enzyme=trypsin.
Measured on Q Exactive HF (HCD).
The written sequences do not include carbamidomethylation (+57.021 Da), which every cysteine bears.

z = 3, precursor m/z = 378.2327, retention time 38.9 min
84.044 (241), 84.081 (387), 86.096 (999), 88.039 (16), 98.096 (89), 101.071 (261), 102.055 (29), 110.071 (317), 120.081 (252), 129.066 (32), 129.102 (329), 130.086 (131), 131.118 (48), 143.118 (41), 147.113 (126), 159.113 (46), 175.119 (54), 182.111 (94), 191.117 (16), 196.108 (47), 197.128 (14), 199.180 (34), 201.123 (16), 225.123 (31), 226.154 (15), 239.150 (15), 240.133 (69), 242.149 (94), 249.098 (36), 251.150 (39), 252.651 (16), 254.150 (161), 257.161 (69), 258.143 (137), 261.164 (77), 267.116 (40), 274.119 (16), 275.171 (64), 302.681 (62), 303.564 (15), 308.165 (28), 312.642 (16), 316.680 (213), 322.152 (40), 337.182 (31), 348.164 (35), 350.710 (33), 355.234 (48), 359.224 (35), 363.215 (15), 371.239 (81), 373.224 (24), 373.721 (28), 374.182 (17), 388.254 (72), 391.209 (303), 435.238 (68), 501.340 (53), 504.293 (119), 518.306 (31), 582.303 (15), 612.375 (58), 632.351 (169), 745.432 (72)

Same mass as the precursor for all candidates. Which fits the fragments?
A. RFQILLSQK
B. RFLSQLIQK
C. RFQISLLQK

RFLSQLIQK (B). Matched b and y ions per candidate: 2 for A, 10 for B and 8 for C.

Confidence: 90%
Lower-ranked matches: RFSLQLIQK | 10%
Fragment annotation (best match):
Q-NH3 immonium	84.044
K-NH3 immonium	84.081
L/I immonium	86.096
Q immonium	101.071
F immonium	120.081
y1-H2O	129.102
y1-NH3	130.086
y1	147.113
int. LS	201.123
int. QL	242.149
b4^2+	252.651
y2-H2O	257.161
y2-NH3	258.143
y2	275.171
b5-NH3^2+	308.165
b5^2+	316.680
int. QLI	355.234
b6^2+	373.224
y3	388.254
y4	501.340
b4	504.293
y5-NH3	612.375
b5	632.351
b6	745.432